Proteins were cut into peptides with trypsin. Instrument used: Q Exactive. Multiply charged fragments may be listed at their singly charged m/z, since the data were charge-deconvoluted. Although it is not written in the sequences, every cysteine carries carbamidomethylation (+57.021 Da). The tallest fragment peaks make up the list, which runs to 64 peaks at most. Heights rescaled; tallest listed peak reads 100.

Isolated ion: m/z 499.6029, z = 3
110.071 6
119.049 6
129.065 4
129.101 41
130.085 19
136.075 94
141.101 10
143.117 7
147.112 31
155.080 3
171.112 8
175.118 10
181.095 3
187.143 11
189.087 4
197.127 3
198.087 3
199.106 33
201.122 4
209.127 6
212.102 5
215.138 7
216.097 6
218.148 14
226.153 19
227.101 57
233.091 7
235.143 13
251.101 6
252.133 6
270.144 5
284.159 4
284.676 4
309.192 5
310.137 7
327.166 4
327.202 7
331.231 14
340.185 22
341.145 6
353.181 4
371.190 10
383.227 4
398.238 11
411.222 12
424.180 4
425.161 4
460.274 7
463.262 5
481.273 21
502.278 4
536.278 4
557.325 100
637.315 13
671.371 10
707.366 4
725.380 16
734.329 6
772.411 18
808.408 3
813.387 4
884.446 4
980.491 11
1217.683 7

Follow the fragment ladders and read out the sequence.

Precursor m/z 499.6029, charge 3+, neutral mass 1495.787 Da.

y fragments, read from the C-terminus, starting with one water and one proton (19.018):
y1 147.112: +128.094 = K
y2 218.148: +71.036 = A
y3 331.231: +113.083 = L/I
y4 460.274: +129.043 = E
y5 557.325: +97.051 = P
y6 671.371: +114.046 = N
y7 772.411: +101.040 = T
Whole peptide (MH+) minus the last y ion: 724.38 = a stretch that the mass alone does not identify

From a start of one proton (1.007), the b ions read from the N-terminal end:
b2 226.153: +225.146 = a gap (could be K + P, in either order)
b3 327.202: +101.049 = T
b4 398.238: +71.036 = A
b 725.380: +327.142 = a stretch that the mass alone does not identify

Result: {225.146}TA{327.142}TNPELAK, incomplete where a mass is shown. I and L are not distinguished.

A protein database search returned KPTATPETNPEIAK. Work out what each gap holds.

KP accounts for the 225.146 gap (calc. 225.148).
TPE accounts for the 327.142 gap (calc. 327.143).
Whole peptide: calculated 1495.788 Da, measured 1495.787.

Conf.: near certain, 99%
Assignments: 129.101 -> y1-H2O, 130.085 -> y1-NH3, 147.112 -> y1, 171.112 -> internal-PT-CO, 181.095 -> internal-PT-H2O, 198.087 -> internal-TN-H2O, 199.106 -> internal-PT, 201.122 -> y2-NH3, 209.127 -> b2-NH3, 212.102 -> internal-NP, 216.097 -> internal-TN, 218.148 -> y2, 226.153 -> b2, 227.101 -> internal-PE, 252.133 -> internal-PTA-H2O, 270.144 -> internal-PTA, 309.192 -> b3-H2O, 327.202 -> b3, 331.231 -> y3, 340.185 -> internal-PEI, 341.145 -> internal-NPE, 371.190 -> internal-PTAT, 398.238 -> b4, 411.222 -> internal-PEIA, 460.274 -> y4, 481.273 -> b5-H2O, 557.325 -> y5, 671.371 -> y6, 707.366 -> b7-H2O, 725.380 -> b7, 772.411 -> y7, 808.408 -> b8-H2O, 980.491 -> y9-H2O